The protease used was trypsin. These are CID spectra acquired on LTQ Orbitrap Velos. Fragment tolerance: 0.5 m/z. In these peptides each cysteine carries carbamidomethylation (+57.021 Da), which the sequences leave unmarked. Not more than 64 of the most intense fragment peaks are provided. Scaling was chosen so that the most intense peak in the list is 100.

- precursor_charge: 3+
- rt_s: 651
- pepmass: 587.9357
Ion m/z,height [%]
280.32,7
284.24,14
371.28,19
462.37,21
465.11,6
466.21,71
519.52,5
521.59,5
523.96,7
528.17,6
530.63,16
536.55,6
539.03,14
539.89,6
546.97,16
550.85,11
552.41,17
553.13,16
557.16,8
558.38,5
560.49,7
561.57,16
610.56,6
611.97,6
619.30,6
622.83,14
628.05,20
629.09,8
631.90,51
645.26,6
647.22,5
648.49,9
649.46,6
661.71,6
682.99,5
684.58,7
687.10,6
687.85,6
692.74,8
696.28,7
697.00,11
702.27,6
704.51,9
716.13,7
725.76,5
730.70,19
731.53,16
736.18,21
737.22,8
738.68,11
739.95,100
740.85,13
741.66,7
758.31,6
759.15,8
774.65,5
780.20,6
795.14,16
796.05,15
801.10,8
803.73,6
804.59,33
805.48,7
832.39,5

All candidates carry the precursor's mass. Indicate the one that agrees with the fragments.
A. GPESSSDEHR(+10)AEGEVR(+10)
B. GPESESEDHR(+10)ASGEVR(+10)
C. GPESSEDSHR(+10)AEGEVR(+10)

(B)

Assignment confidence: high, 99%
Peak labels: y5 557.16; y8²⁺ 466.21; y9²⁺ 523.96; y11²⁺ 631.90; y14²⁺ 804.59; b4 371.28; y2 or b3 284.24; y13²⁺ or b14²⁺ 739.95